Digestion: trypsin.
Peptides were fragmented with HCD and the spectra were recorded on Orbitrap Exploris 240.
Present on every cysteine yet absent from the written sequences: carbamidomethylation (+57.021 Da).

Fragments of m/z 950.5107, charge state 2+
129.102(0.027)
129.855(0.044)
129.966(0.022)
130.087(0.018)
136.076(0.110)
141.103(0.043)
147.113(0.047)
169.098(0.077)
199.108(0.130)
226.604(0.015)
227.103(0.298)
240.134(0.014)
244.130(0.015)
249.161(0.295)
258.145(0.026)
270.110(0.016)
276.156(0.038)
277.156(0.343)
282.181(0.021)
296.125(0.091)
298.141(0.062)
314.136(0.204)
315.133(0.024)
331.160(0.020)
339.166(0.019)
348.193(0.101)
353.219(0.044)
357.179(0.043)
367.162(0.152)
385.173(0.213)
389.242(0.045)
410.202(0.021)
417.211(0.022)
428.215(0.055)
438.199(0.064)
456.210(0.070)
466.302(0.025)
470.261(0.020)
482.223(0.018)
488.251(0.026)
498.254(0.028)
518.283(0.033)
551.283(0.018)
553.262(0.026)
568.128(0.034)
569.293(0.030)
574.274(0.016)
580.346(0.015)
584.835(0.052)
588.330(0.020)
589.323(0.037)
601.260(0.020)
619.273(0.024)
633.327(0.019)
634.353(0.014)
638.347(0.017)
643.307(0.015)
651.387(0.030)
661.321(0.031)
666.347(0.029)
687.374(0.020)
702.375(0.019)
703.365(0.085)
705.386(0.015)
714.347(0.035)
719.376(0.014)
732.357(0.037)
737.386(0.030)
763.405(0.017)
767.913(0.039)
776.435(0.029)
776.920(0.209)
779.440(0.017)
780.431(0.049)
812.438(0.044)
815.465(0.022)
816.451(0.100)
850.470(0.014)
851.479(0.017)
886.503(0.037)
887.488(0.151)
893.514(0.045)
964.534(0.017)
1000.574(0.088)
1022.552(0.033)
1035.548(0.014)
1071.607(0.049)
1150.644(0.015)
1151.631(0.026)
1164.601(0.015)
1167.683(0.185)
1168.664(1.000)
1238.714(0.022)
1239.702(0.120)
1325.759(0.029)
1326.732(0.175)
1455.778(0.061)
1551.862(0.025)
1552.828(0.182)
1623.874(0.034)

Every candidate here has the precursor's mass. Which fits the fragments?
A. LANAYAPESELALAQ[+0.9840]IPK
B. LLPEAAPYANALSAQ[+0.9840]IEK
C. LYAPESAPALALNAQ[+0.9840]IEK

Option C, LYAPESAPALALNAQ[+0.9840]IEK. Counting the matched b and y ions gives 1 for A, 5 for B and 23 for C.

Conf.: 95%
Labelled peaks: {"147.113": "y_1", "276.156": "y_2", "389.242": "y_3", "518.283": "y_4", "589.323": "y_5", "703.365": "y_6", "816.451": "y_7", "887.488": "y_8", "1000.574": "y_9", "1071.607": "y_10", "1168.664": "y_11", "584.835": "y_11^2+", "1239.702": "y_12", "1326.732": "y_13", "1455.778": "y_14", "1552.828": "y_15", "776.920": "y_15^2+", "1623.874": "y_16", "812.438": "y_16^2+", "277.156": "b_2", "348.193": "b_3", "661.321": "b_6", "732.357": "b_7", "129.102": "y_1-H2O", "130.087": "y_1-NH3", "258.145": "y_2-H2O", "1150.644": "y_11-H2O", "1151.631": "y_11-NH3", "767.913": "y_15-H2O^2+", "643.307": "b_6-H2O", "714.347": "b_7-H2O", "249.161": "a_2", "633.327": "a_6", "141.103": "int. AP-CO", "169.098": "int. AP", "199.108": "int. PE-CO", "227.103": "int. PE", "240.134": "int. APA", "282.181": "int. PAL", "296.125": "int. PES-H2O", "298.141": "int. APE", "314.136": "int. PES", "315.133": "int. NAQ[+0.9840]", "353.219": "int. APAL", "385.173": "int. APES", "428.215": "int. LNAQ[+0.9840]", "466.302": "int. PALAL", "553.262": "int. PESAPA", "580.346": "int. PALALN", "136.076": "immonium Y"}